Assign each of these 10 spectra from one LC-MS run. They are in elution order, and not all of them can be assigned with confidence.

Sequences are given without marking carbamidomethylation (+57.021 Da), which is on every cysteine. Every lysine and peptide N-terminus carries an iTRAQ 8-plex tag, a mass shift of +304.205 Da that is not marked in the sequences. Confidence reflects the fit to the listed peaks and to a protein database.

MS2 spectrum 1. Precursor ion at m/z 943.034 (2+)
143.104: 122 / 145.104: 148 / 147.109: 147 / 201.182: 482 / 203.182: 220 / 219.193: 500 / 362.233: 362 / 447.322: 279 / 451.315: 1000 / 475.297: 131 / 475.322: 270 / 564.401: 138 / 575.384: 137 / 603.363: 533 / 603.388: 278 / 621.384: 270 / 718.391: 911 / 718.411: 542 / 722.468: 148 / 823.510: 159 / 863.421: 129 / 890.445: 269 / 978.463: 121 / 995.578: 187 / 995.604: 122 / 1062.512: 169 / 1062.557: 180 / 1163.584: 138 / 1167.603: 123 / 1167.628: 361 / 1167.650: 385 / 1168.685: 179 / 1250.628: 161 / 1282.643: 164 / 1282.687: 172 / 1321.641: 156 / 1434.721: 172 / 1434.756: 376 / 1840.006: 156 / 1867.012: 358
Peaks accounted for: 451.315 is y1, 564.401 is y2, 722.468 is y4, 823.510 is y5, 995.604 is y7, 1167.650 is y9, 1282.687 is y10, 362.233 is b1, 475.322 is b2, 603.388 is b3, 718.411 is b4, 890.445 is b6, 1062.557 is b8, 1163.584 is b9, 1250.628 is b10, 1321.641 is b11, 1434.721 is b12, 447.322 is a2, 575.384 is a3
Best candidate: GLQN(+0.98)GDTATSAIK
Conf.: very strong
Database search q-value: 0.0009

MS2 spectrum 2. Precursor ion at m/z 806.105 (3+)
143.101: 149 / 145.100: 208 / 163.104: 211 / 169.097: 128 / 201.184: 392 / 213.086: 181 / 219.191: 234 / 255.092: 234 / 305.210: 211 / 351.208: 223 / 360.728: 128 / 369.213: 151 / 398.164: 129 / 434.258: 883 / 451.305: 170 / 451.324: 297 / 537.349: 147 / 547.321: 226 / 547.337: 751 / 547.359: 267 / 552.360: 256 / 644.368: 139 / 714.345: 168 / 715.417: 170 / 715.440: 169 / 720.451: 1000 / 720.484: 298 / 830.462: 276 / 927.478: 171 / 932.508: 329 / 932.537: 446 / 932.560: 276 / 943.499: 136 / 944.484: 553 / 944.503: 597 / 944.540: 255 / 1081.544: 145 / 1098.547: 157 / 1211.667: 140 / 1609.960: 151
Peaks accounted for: 451.324 is y1, 552.360 is y2, 720.451 is y4, 360.728 is y4^2, 932.537 is y6, 434.258 is b1, 547.337 is b2, 715.440 is b4, 830.462 is b5, 944.503 is b6, 1211.667 is b9, 927.478 is b6-NH3, 1081.544 is b8-NH3, 169.097 is PA internal, 213.086 is PD internal, 369.213 is PGLT internal
Best candidate: ELPAN(+0.98)NPGLTATPDPATK
Conf.: strong
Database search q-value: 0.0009

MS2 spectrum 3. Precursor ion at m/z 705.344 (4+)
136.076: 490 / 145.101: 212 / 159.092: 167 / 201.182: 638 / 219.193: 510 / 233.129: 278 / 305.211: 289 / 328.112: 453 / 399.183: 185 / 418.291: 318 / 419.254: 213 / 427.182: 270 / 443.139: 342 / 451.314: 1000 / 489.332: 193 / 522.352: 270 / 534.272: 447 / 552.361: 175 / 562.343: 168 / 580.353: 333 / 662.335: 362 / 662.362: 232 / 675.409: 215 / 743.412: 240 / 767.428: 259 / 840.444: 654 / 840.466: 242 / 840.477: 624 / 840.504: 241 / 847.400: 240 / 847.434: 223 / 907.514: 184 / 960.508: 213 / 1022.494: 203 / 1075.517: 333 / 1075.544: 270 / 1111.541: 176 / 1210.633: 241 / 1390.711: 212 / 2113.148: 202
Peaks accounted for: 451.314 is y1, 580.353 is y2, 743.412 is y3, 840.477 is y4, 419.254 is b1, 534.272 is b2, 662.335 is b3, 847.434 is b5, 960.508 is b6, 1075.544 is b7, 562.343 is y2-H2O, 328.112 is DPD internal, 427.182 is PDDV internal, 443.139 is DPDD internal, 136.076 is immonium Y, 305.211 is tag ion
Best candidate: NN(+0.98)QQGIDPDDVYSQVPYEK
Conf.: strong
Lower-ranked matches: N(+0.98)NQQGIDPDDVYSQVPYEK, very weak
The peaks do not settle the modification site.
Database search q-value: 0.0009

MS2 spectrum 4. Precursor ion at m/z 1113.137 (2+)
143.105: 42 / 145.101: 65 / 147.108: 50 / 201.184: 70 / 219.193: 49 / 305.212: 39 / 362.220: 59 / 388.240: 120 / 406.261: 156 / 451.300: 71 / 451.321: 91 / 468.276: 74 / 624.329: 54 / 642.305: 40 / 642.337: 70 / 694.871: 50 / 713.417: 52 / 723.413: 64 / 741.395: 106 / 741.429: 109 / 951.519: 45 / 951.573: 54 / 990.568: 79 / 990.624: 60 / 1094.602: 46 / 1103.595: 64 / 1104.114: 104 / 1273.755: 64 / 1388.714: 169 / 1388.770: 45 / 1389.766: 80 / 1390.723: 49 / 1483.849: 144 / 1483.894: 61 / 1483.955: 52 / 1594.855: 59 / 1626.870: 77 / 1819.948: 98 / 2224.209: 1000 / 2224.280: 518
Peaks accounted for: 451.321 is y1, 1273.755 is y9, 1483.894 is y11, 468.276 is b1, 642.337 is b3, 741.395 is b4, 624.329 is b3-H2O, 713.417 is a4, 1104.114 is parent-NH3^2, 2224.280 is parent, 305.212 is tag ion
Best candidate: YSSVPLPSVPSNIQK picked at isotope +1
Conf.: moderate

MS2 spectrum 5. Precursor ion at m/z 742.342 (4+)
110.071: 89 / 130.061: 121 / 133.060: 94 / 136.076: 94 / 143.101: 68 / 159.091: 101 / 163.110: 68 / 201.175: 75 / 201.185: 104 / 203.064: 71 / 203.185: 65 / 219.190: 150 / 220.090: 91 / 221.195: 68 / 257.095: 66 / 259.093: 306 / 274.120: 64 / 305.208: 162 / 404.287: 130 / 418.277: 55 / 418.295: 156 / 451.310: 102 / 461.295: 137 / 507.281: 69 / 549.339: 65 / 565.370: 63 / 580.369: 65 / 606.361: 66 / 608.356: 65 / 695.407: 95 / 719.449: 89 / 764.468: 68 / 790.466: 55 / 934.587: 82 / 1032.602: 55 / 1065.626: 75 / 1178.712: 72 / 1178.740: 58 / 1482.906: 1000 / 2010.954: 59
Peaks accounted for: 133.060 is y1, 220.090 is y2, 404.287 is b1, 461.295 is b2, 608.356 is b3, 695.407 is b4, 2010.954 is b16, 203.064 is y2-NH3, 580.369 is a3, 110.071 is immonium H, 136.076 is immonium Y, 159.091 is immonium W, 305.208 is tag ion
Best candidate: VGFSASSGQQYQSHELQSWSFTSN
Conf.: strong
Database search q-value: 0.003 | Source protein: Legume lectin domain-containing protein (Ahy_A09g041438, A0A445BCR7) | Location: 242-265

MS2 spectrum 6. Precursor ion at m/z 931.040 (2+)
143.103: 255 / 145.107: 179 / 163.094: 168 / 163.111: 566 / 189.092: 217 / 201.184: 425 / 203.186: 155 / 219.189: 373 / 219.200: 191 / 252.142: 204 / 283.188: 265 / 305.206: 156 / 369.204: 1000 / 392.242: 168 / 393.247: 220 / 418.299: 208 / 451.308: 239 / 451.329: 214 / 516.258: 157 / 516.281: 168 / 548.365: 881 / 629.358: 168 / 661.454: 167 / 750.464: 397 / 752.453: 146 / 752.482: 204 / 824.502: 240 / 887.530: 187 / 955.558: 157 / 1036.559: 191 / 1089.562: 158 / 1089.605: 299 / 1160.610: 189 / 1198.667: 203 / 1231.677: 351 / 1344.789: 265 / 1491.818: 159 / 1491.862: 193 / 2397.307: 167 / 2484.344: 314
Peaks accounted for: 824.502 is y4, 955.558 is y5, 418.299 is b1, 1036.559 is b7, 887.530 is b6-H2O
Best candidate: LESISAMPIYK picked at isotope +1
Conf.: very weak

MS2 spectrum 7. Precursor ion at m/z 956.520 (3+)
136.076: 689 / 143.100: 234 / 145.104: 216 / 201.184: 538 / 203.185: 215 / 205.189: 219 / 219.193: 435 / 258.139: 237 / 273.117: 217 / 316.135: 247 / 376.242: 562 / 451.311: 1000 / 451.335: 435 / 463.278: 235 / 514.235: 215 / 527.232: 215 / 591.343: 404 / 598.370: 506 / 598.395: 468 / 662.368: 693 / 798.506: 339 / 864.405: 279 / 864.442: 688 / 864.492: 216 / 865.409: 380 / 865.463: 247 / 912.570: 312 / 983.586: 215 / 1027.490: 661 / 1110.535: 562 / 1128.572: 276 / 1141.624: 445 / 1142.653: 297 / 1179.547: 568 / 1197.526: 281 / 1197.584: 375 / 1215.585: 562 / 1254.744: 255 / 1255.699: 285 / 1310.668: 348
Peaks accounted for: 598.395 is y2, 798.506 is y4, 983.586 is y6, 1254.744 is y9, 463.278 is b2, 591.343 is b3, 864.442 is b6, 1215.585 is b9, 1110.535 is b8-H2O, 1197.584 is b9-H2O, 1310.668 is b10-H2O, 136.076 is immonium Y
Best candidate: ASQASDYTSINGILGTANSIFK picked at isotope +1
Conf.: weak
Lower-ranked matches: ASQASDYTSIN(+0.98)GILGTANSIFK, weak
The extra dalton could be deamidation or an isotope peak.

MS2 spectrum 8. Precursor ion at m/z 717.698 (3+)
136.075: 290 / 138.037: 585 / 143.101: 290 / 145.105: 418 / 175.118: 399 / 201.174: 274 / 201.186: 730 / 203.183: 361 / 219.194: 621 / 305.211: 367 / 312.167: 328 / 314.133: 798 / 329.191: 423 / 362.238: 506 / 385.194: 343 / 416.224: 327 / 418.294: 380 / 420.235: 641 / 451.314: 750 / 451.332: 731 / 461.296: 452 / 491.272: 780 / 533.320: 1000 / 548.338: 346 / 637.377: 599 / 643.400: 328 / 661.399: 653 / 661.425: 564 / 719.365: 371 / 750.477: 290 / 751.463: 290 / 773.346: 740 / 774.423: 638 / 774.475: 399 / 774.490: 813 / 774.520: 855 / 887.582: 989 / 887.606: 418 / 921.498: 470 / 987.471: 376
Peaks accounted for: 175.118 is y1, 329.191 is y3, 416.224 is y4, 773.346 is y8, 987.471 is y10, 418.294 is b1, 533.320 is b2, 774.423 is b5, 921.498 is b6, 312.167 is y3-NH3, 314.133 is ESP internal, 305.211 is tag ion
Best candidate: IDPSGFLETLGGNESPGR picked at isotope +1
Conf.: very strong
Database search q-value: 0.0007

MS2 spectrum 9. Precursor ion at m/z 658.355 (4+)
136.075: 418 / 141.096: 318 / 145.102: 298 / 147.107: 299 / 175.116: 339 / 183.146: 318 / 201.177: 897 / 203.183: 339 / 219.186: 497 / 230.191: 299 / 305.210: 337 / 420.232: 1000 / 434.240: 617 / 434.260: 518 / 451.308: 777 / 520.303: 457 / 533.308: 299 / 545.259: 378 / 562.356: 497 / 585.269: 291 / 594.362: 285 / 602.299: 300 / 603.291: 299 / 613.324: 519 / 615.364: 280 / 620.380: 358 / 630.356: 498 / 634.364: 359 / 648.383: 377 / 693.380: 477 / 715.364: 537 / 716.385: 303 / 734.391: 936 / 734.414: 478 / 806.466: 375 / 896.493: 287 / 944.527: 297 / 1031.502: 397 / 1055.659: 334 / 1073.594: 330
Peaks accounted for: 175.116 is y1, 545.259 is y5, 602.299 is y6, 715.364 is y7, 520.303 is b2, 734.391 is b4, 944.527 is b6, 1073.594 is b7, 585.269 is y6-NH3, 716.385 is b4-H2O, 305.210 is tag ion
Best candidate: TNVDPIEVGDIVVGTVLGPGSER picked at isotope +3
Conf.: strong

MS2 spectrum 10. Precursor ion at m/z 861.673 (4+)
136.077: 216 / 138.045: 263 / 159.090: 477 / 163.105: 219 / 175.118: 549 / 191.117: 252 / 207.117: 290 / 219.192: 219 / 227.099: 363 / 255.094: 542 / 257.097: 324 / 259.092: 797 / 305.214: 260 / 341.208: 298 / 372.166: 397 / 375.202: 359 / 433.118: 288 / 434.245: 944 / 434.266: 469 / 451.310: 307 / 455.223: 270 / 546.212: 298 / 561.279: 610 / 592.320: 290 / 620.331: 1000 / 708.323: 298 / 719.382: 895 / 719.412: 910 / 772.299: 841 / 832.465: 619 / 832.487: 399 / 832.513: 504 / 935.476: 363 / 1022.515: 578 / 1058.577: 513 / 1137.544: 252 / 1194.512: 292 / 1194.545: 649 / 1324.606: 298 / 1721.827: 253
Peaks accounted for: 175.118 is y1, 375.202 is y3, 561.279 is y4, 935.476 is y7, 1022.515 is y8, 1137.544 is y9, 1194.545 is y10, 620.331 is b2, 719.412 is b3, 832.487 is b4, 1058.577 is b6, 433.118 is DSDD internal, 159.090 is immonium W, 305.214 is tag ion
Best candidate: EWVLPEIDSDDIVSAFEGN(+0.98)SNLFWAER
Conf.: strong
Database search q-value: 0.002 | Source protein: threonine synthase (Ahy_B08g094345, A0A444Y8N8) | Location: 144-170

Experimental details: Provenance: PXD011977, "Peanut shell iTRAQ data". The sample derives from Arachis hypogaea. Conditions of this sample: run type: fraction series; material: shell; extract: high-pH reversed-phase peptide fraction; itraq channels: mixed treatment conditions. Digestion: trypsin. Measured on TripleTOF 5600.